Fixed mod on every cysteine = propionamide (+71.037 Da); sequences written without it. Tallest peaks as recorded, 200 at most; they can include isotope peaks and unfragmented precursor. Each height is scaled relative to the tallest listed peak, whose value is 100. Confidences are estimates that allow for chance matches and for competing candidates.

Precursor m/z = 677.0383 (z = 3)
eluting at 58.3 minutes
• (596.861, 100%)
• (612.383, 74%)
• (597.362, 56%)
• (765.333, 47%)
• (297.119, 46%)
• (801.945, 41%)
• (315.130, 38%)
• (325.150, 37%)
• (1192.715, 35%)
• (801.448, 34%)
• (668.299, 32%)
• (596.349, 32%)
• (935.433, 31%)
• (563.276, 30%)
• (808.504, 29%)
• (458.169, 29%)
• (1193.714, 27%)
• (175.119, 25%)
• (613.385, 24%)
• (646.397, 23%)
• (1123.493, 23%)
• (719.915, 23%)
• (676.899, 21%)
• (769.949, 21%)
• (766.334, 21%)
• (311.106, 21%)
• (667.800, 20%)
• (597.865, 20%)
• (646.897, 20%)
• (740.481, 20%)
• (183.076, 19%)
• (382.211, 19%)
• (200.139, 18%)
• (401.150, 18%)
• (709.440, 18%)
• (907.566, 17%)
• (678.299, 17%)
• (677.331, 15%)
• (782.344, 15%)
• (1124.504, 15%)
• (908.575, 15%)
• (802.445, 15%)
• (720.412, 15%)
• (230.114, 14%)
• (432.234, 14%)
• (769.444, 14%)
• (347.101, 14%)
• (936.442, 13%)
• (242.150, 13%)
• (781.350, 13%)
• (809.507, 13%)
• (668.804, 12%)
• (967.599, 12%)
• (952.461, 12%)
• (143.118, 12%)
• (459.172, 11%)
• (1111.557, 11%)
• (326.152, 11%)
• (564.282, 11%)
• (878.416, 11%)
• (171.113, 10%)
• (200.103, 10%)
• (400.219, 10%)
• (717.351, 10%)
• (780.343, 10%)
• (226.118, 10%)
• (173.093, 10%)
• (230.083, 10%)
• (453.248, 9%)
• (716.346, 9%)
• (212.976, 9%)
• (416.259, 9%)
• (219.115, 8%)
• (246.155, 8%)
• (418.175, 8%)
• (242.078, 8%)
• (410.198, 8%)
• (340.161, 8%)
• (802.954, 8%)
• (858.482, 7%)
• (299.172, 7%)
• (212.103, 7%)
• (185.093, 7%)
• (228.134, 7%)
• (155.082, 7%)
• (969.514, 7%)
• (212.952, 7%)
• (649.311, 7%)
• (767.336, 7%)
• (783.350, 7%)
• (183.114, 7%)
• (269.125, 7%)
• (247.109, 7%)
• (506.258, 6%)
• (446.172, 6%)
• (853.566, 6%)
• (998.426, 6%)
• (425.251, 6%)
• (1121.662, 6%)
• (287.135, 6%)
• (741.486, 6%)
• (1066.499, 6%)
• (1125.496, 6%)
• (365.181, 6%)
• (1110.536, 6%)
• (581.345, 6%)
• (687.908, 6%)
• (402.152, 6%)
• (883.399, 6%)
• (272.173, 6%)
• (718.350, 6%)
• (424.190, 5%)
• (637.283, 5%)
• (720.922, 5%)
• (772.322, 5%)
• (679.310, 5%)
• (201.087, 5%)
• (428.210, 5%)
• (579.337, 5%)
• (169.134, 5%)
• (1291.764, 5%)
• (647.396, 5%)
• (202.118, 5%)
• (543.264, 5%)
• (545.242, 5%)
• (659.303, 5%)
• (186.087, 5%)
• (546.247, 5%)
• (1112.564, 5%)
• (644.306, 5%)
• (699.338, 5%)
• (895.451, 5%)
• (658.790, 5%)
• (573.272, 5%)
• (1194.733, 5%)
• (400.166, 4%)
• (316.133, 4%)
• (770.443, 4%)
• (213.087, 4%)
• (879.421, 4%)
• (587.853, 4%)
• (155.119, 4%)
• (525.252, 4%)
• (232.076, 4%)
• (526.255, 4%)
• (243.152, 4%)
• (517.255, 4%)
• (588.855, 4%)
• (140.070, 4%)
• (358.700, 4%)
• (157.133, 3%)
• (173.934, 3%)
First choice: EANIYM[Oxidation]VPQNIKPVLQR (90%)
Formula: C90H149N25O26S; Precursor mass error: +5.1 ppm; Explained intensity: 42%; Bonds covered: 12 of 16; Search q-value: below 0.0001; From protein: Dysferlin (DYSF, A6QQP7); Organism: Bos taurus; Measured neutral mass: 2028.093 Da; Residues whose order the peaks leave open: E1-A2, P8-Q9, P13-V14, L15-Q16
Assigned peaks: a2+ = 173.093; y1+ = 175.119; b2-H2O+ = 183.076; b2+ = 201.087; a3+ = 287.135; b3-H2O+ = 297.119; int ANI = 299.172; b3+ = 315.130; b3+ 13C = 316.133; int PQN = 340.161; a4+ = 400.219; b4-H2O+ = 410.198; y3+ = 416.259; int IYM[Oxidation] = 424.190; b4+ = 428.210; int PQNI = 453.248; b5-H2O+ = 573.272; int PQNIK = 581.345; y10++ = 596.861; y10++ 13C = 597.362; y10++ 13C2 = 597.865; y5+ = 612.383; y5+ 13C = 613.385; y11++ = 646.397; y11++ 13C = 646.897; y11++ 13C2 = 647.396; y12++ = 719.915; y12++ 13C = 720.412; y6+ = 740.481; y6+ 13C = 741.486; y13-CH4SO++ = 769.444; y13-CH4SO++ 13C = 769.949; y13-CH4SO++ 13C2 = 770.443; y13++ = 801.448; y13++ 13C = 801.945; y13++ 13C2 = 802.445; y7+ = 853.566; y8+ = 967.599; y10+ = 1192.715; y10+ 13C = 1193.714; y11+ = 1291.764

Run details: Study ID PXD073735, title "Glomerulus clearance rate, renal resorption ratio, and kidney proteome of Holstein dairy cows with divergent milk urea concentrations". The sample material stems from Bos taurus. Conditions of this sample: strain: German Holstein; material: kidney cortex and medulla; medium: total mixed ration, 15% crude protein. Proteolysis was carried out with trypsin. Which instrument? Q Exactive HF.